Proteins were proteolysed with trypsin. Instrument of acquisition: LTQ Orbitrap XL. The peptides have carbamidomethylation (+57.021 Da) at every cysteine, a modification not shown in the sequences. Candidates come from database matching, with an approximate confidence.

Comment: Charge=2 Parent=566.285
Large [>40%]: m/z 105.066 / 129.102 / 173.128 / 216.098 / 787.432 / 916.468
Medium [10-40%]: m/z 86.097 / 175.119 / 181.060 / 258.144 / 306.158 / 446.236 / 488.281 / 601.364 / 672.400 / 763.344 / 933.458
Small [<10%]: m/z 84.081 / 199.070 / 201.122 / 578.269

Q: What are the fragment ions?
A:
175.119: y1 +R
488.281: y4 +ALE
601.364: y5 +L
672.400: y6 +A
787.432: y7 +D
916.468: y8 +E
216.098: b2 +SQ
199.070: b2-NH3
86.097: L/I immonium

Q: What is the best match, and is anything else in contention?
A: SQEDALALER (high)

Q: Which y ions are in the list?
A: y1, y4, y5, y6, y7 and y8.